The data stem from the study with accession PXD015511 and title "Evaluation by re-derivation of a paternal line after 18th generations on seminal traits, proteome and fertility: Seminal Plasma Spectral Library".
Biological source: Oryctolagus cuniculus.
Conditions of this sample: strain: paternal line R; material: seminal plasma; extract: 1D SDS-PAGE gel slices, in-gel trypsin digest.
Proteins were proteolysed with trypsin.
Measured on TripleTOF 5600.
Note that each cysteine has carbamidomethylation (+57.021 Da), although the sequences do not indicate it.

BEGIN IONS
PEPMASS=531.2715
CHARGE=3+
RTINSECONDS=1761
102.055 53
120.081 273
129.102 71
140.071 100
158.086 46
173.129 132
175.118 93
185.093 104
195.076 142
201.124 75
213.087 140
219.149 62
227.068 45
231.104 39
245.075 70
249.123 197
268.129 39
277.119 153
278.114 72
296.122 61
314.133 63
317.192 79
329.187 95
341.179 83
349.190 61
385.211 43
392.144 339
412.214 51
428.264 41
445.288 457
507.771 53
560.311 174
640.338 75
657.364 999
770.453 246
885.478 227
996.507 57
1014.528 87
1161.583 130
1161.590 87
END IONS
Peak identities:
175.118: y1
317.192: y3
445.288: y4
560.311: y5
657.364: y6
329.187: y6^2+
770.453: y7
885.478: y8
1014.528: y9
507.771: y9^2+
1161.590: y10
428.264: y4-NH3
640.338: y6-NH3
996.507: y9-H2O
213.087: b2-H2O
314.133: b3-H2O
102.055: a1
173.129: TV-CO internal
201.124: TV internal
245.075: ED internal
249.123: FE-CO internal
277.119: FE internal
341.179: PDK internal
392.144: FED internal
120.081: F immonium
Match: ETTVFEDLPDKAAR (prob. 0.99)
Modifications: none; Monoisotopic mass: 1590.7890 Da; Precursor mass error: +2.3 ppm; Intensity explained: 80%; Bond coverage: 9 of 13; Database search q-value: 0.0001; Source protein: Lactotransferrin (LTF, G1TFW8); Observed mass: 1590.793 Da; Order not fixed by the main ion series: E1-V4